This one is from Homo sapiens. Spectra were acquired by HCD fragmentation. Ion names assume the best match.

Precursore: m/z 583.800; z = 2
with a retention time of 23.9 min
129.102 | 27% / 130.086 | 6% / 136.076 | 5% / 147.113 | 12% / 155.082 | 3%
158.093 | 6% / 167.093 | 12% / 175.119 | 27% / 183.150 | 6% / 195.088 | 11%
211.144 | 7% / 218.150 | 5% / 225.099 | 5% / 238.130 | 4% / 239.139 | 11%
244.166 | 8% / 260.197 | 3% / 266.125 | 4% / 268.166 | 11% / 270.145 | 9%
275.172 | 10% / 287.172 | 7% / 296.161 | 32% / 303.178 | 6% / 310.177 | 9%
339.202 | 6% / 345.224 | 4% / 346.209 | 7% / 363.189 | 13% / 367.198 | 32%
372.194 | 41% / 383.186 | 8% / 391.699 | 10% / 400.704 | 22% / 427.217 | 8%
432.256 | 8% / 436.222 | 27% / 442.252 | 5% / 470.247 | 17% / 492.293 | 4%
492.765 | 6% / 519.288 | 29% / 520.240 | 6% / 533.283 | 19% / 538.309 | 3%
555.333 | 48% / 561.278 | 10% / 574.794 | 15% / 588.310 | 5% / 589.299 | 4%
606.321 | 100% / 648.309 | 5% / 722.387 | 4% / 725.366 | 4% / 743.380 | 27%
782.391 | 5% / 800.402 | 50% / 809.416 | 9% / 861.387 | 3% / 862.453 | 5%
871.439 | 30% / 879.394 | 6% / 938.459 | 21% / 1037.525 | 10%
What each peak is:
175.12,y1 +R
345.22,y3 +GL
432.26,y4 +S
519.29,y5 +S
606.32,y6 +S
743.38,y7 +H
372.19,y7++
800.40,y8 +G
400.70,y8++
871.44,y9 +A
436.22,y9++
492.77,y10++ +L
296.16,b3 +[-17.0265]-QAL
367.20,b4 +A
561.28,b6 +GH
648.31,b7 +S
879.39,b10 +SSG
158.09,y1-NH3
588.31,y6-H2O
589.30,y6-NH3
725.37,y7-H2O
363.19,y7-H2O++
782.39,y8-H2O
391.70,y8-H2O++
427.22,y9-H2O++
861.39,b10-H2O
155.08,a2
268.17,a3
339.20,a4
533.28,a6
574.79,parent-H2O++
167.09,int GH-CO
195.09,int GH
225.10,int HS
266.13,int AGH
Peptide candidates:
1) [-17.0265]-QALAGHSSSGLR	0.99
PTMs: cyclisation to pyroglutamate on the N-terminus; Monoisotopic mass: 1165.5840 Da; Neutral mass: 1165.585 Da; Order not fixed by the main ion series: Q1-A2